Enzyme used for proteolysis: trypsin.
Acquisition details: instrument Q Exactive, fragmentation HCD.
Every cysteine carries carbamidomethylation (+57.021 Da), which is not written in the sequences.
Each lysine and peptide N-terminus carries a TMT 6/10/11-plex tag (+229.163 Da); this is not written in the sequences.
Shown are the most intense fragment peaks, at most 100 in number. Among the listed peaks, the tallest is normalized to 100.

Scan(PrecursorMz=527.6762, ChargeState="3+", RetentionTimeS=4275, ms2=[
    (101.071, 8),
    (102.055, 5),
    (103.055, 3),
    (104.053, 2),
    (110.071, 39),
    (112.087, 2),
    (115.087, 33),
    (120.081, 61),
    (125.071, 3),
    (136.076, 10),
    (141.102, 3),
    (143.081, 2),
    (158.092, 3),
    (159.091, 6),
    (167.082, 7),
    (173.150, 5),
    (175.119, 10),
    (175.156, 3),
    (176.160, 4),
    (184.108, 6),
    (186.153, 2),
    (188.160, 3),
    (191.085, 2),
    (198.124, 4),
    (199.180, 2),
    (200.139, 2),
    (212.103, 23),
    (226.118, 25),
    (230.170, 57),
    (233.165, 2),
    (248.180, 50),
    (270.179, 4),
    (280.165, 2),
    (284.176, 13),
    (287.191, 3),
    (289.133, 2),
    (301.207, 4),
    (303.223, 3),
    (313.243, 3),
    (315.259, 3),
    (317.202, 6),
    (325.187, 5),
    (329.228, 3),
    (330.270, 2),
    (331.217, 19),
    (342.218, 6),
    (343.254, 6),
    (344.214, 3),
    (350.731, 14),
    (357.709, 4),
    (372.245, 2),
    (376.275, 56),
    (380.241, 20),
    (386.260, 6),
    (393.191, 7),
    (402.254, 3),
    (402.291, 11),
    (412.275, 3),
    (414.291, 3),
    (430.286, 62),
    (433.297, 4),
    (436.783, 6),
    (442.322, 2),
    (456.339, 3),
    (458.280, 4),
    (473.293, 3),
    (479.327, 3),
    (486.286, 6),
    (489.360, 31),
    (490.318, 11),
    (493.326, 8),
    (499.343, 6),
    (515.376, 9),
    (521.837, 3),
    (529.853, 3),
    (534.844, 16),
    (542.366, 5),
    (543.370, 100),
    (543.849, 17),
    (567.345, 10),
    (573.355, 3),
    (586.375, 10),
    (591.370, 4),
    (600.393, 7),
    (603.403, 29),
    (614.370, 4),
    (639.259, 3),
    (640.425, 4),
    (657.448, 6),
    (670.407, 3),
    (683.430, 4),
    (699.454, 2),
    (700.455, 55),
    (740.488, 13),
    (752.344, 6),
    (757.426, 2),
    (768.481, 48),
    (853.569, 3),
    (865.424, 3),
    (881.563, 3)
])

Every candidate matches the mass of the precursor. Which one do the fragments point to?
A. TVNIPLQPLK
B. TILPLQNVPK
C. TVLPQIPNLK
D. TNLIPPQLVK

Option: C; peptide: TVLPQIPNLK.

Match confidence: 99%
Interpreted peaks: {"imm Q": 101.07, "internal-PN-CO": 184.11, "internal-PQ-CO": 198.12, "internal-PN": 212.10, "internal-PQ": 226.12, "intact tag": 230.17, "a1": 303.22, "internal-IPN": 325.19, "b1": 331.22, "y4-NH3^2": 342.22, "y4^2": 350.73, "y1": 376.28, "a2": 402.29, "b2-H2O": 412.28, "b2": 430.29, "y2": 489.36, "a3": 515.38, "b3": 543.37, "y3-NH3": 586.38, "y3": 603.40, "b4": 640.43, "y4-NH3": 683.43, "y4": 700.46, "a5": 740.49, "b5": 768.48, "a6": 853.57, "b6": 881.56}